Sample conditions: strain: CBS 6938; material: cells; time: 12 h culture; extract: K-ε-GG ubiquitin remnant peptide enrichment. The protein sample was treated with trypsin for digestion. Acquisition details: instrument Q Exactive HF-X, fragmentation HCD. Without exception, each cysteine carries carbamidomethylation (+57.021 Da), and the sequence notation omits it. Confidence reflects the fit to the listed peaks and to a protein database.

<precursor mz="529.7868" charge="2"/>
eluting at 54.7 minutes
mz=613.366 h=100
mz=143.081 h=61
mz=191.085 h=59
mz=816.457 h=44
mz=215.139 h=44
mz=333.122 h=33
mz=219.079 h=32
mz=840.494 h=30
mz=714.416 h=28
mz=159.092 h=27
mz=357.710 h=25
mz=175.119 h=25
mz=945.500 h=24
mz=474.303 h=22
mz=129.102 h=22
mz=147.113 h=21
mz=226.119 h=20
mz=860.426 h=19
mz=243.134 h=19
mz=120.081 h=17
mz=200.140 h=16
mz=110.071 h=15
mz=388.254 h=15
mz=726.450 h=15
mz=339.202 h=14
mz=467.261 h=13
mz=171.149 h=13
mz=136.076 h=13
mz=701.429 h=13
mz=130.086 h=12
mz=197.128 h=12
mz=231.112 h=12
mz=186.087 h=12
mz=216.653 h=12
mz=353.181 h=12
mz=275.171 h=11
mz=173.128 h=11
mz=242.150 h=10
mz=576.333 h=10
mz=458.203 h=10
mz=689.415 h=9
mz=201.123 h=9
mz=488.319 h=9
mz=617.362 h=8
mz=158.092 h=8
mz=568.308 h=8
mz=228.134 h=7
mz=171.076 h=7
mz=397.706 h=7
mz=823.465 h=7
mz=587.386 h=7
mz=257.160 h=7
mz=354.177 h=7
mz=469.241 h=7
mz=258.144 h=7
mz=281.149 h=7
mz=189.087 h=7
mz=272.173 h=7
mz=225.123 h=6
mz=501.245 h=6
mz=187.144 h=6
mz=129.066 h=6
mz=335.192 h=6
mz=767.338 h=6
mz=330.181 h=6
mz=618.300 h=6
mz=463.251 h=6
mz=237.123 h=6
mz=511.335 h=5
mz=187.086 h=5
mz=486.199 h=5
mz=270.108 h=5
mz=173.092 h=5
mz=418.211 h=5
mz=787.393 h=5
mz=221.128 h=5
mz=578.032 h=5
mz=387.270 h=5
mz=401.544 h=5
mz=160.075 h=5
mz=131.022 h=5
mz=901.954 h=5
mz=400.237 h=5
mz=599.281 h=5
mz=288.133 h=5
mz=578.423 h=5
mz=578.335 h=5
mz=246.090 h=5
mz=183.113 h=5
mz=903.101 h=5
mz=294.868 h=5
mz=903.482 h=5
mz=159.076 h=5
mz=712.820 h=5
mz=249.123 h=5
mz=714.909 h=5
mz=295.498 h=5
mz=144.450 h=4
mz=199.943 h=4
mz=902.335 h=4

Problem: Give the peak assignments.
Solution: 147.113 -> y1, 275.171 -> y2, 388.254 -> y3, 613.366 -> y5, 726.450 -> y6, 840.494 -> y7, 219.079 -> b2, 333.122 -> b3, 129.102 -> y1-H2O, 130.086 -> y1-NH3, 257.160 -> y2-H2O, 258.144 -> y2-NH3, 823.465 -> y7-NH3, 191.085 -> a2, 339.202 -> LPQ internal, 467.261 -> PQIQ internal

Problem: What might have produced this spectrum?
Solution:
* SMNLPQIQK - very strong, 99%

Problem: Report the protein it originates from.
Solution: Vacuolar sorting protein did4 (A0A0F7SP72), residues 119 to 127.